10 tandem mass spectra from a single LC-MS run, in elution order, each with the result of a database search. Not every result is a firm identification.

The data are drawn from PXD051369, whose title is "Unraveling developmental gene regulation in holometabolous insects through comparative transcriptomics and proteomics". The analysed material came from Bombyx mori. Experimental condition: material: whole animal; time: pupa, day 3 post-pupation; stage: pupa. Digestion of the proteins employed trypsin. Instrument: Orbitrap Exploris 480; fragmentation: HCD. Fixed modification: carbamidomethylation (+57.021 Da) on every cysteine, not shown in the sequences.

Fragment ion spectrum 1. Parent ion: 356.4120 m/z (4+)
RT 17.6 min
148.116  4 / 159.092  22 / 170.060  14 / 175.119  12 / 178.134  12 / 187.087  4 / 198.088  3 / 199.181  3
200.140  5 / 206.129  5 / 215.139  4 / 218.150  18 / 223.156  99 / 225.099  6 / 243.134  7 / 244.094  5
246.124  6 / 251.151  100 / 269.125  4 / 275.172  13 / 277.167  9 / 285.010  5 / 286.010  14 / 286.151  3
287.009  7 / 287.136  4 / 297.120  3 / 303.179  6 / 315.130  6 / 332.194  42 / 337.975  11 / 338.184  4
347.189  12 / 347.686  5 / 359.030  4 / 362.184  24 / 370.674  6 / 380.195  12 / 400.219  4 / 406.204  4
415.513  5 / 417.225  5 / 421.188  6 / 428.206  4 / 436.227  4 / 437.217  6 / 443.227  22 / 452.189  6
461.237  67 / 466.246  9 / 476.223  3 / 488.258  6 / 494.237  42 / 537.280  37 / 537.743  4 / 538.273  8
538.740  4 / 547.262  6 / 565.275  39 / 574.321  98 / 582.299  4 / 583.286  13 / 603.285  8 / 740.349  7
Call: GSWQSHHDANQR - probable, 90%
Matched peaks: y1 (175.119) | y2 (303.179) | y3 (417.225) | y4 (488.258) | y5 (603.285) | y6 (740.349) | y6++ (370.674) | y2-NH3 (286.151) | y9-H2O++ (537.743) | Imm-W (159.092)

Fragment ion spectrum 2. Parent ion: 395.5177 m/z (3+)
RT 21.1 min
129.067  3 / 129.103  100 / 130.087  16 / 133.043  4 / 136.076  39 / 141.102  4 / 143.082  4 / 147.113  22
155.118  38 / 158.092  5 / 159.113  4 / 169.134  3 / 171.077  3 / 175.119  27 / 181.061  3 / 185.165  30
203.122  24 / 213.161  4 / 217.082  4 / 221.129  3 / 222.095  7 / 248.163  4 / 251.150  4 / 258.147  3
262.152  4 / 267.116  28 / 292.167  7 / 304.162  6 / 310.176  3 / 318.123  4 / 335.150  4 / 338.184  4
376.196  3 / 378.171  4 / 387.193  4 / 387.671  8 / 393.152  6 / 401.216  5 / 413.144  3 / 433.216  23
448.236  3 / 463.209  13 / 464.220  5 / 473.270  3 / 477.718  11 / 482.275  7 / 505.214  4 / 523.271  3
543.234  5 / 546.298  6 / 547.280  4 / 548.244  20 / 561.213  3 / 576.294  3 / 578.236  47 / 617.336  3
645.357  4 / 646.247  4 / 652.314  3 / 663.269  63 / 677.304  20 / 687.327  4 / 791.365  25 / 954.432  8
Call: VMYKDDGNSR - confident, 99%
Matched peaks: y1 (175.119) | y2 (262.152) | y3 (376.196) | y4 (433.216) | y5 (548.244) | y6 (663.269) | y7 (791.365) | y8 (954.432) | y8++ (477.718) | y9++ (543.234) | y1-NH3 (158.092) | y6-NH3 (646.247) | y7-NH3++ (387.671) | a2 (203.122) | Imm-Y (136.076)

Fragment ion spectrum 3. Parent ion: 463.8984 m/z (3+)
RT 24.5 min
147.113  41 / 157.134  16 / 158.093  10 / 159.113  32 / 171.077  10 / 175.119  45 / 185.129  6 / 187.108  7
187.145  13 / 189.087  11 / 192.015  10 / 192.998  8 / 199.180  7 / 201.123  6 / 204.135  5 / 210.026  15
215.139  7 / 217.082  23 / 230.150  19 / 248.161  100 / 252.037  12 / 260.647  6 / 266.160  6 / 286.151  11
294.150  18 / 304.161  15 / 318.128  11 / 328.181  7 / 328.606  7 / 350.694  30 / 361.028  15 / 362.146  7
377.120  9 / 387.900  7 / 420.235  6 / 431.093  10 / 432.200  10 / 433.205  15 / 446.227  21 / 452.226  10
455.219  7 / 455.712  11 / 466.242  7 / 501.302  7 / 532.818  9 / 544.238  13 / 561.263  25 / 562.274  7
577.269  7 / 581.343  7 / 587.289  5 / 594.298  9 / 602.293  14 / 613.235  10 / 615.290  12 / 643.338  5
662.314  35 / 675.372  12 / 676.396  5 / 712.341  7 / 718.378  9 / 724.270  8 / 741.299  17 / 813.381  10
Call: HKGEYLTQEER - confident, 99%
Matched peaks: y1 (175.119) | y2 (304.161) | y3 (433.205) | y4 (561.263) | y5 (662.314) | b2 (266.160) | b4 (452.226) | b5 (615.290) | y1-NH3 (158.093) | y2-H2O (286.151) | y4-NH3 (544.238)

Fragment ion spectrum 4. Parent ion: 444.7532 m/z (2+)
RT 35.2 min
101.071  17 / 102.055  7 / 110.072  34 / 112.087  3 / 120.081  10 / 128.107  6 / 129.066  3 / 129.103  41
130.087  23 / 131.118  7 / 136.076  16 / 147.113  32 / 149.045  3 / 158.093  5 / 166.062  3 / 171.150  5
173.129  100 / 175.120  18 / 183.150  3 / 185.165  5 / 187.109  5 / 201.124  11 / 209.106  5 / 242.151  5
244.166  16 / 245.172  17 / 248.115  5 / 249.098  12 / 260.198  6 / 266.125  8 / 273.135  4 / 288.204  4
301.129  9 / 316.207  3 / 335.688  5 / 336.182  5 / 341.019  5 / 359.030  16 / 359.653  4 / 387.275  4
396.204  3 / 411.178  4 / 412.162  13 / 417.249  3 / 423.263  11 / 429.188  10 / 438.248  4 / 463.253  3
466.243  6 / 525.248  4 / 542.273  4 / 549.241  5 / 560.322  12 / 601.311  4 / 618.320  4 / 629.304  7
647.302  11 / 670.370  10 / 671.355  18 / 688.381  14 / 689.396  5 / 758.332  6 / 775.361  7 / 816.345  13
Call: SIQHYLK - confident, 99%
Matched peaks: y1 (147.113) | y2 (260.198) | y3 (423.263) | y4 (560.322) | y5 (688.381) | b2 (201.124) | b4 (466.243) | b5 (629.304) | y1-H2O (129.103) | y1-NH3 (130.087) | y5-NH3 (671.355) | y5-NH3++ (336.182) | a2 (173.129) | a4 (438.248) | a5 (601.311) | internal IQ (242.151) | internal QH (266.125) | internal HY-CO (273.135) | internal HY (301.129) | internal QHY (429.188) | internal IQHY (542.273) | Imm-Q (101.071) | Imm-H (110.072) | Imm-Y (136.076)

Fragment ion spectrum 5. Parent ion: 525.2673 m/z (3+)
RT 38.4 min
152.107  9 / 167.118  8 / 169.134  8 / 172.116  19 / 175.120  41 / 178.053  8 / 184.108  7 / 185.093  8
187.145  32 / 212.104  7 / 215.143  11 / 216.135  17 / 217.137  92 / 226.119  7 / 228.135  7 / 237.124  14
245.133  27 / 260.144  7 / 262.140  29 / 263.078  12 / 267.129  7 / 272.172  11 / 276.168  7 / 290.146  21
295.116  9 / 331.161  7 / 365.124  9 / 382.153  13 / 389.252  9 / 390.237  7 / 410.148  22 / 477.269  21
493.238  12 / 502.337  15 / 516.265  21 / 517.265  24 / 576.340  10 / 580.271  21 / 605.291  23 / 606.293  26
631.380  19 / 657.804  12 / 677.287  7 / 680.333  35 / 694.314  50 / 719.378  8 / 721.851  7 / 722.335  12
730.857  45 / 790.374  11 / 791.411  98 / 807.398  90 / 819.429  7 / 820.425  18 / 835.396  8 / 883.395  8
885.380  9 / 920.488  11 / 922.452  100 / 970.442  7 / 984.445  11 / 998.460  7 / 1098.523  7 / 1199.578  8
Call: LTSDRDFYVSKDK - confident, 99%
Matched peaks: y2 (262.140) | y3 (390.237) | y4 (477.269) | y5 (576.340) | y11++ (680.333) | y12++ (730.857) | b2 (215.143) | b7 (835.396) | b8 (998.460) | y12-H2O++ (721.851) | a2 (187.145) | a7 (807.398)

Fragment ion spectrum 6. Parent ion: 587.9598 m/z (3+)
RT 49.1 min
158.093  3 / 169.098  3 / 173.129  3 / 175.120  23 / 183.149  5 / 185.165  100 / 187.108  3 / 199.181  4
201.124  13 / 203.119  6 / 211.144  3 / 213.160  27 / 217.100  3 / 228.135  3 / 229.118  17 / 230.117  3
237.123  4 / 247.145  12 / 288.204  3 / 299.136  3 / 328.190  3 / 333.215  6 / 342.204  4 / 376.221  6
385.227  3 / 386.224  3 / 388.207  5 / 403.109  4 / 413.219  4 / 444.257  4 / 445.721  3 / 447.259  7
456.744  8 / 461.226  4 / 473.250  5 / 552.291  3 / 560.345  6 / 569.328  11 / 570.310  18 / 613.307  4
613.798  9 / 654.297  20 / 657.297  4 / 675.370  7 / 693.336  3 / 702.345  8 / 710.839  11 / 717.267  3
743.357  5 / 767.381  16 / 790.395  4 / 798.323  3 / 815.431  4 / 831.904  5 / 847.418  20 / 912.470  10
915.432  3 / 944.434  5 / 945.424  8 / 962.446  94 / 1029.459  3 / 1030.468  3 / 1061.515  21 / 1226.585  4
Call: VELISQSDDERESVR - confident, 99%
Matched peaks: y1 (175.120) | y6++ (388.207) | y7++ (445.721) | y11++ (654.297) | y12++ (710.839) | y13++ (767.381) | y14++ (831.904) | b2 (229.118) | b3 (342.204) | y1-NH3 (158.093) | y4-NH3++ (237.123) | a2 (201.124)

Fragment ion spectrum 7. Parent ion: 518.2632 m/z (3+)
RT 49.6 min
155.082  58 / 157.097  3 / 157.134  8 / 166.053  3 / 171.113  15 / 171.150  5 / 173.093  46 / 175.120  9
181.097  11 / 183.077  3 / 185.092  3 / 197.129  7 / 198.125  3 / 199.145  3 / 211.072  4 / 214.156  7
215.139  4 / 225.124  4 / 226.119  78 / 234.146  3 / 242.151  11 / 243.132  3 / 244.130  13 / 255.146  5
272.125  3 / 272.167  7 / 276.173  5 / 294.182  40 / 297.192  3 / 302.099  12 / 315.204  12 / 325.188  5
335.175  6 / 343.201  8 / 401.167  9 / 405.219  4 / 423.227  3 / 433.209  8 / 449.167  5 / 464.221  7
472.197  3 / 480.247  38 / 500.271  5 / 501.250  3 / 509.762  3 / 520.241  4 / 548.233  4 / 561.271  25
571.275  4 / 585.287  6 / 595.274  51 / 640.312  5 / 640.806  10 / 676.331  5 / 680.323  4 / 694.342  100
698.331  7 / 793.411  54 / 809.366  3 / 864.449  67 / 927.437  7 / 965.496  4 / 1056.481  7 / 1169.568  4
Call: AAIQLETQHPEGMK - probable, 90%
Matched peaks: y3 (335.175) | y4 (464.221) | y5 (561.271) | y6 (698.331) | y8 (927.437) | y9 (1056.481) | y10 (1169.568) | y10++ (585.287) | y6-H2O (680.323) | y7-NH3 (809.366) | y11-H2O++ (640.312) | y11-NH3++ (640.806)

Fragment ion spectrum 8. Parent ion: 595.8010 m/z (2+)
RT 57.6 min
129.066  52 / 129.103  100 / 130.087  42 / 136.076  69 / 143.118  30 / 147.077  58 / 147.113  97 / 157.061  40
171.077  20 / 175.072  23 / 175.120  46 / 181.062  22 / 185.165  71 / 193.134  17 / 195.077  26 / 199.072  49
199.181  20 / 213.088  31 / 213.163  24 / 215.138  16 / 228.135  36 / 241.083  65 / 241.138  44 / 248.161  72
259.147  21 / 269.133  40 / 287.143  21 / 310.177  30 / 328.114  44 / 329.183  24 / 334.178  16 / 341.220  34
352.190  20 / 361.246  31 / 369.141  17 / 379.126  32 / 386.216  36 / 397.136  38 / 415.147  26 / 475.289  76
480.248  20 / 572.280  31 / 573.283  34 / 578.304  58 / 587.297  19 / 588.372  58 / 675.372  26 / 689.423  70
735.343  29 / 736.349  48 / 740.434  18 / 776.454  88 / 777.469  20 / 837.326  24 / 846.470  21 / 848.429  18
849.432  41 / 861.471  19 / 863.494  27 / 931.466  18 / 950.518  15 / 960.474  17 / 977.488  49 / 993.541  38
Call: [-17.0265]-QESSSTINLTK - confident, 99%
Matched peaks: y1 (147.113) | y2 (248.161) | y3 (361.246) | y4 (475.289) | y5 (588.372) | y6 (689.423) | y7 (776.454) | y8 (863.494) | y9 (950.518) | b2 (241.083) | b3 (328.114) | b4 (415.147) | y1-H2O (129.103) | y1-NH3 (130.087) | b4-H2O (397.136) | a2 (213.088) | internal TIN (329.183) | internal INL (341.220)

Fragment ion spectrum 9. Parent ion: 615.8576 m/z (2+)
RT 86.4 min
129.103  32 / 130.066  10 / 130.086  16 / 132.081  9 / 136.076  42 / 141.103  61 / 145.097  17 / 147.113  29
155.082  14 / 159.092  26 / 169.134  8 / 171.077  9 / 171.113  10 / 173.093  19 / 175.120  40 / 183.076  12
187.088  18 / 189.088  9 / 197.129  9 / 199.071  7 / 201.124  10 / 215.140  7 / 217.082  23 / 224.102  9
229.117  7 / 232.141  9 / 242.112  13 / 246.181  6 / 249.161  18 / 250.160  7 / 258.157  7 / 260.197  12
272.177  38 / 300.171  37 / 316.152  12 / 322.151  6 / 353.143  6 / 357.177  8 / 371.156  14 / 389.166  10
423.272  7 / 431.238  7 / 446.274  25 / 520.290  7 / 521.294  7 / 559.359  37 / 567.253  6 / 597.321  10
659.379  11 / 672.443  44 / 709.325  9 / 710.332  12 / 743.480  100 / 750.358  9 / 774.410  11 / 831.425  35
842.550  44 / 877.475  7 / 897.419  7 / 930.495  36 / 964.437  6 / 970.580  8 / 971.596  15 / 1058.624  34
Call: ATSEVALISAIR - confident, 99%
Matched peaks: y1 (175.120) | y4 (446.274) | y5 (559.359) | y6 (672.443) | y7 (743.480) | y8 (842.550) | y9 (971.596) | y10 (1058.624) | b2 (173.093) | b4 (389.166) | b2-H2O (155.082) | b3-H2O (242.112) | b4-H2O (371.156) | a2 (145.097) | internal SEV (316.152)

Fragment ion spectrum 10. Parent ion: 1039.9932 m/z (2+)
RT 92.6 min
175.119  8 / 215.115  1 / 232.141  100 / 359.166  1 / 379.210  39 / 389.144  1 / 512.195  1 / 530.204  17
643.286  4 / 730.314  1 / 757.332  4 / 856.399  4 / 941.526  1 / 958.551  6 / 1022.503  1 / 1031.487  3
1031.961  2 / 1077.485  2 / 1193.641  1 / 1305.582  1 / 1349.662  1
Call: RSDANADEAAEAVFSELQR - possible, 60%
Matched peaks: y1 (175.119) | y12 (1349.662) | b3 (359.166) | b7 (730.314) | precursor-NH3++ (1031.487)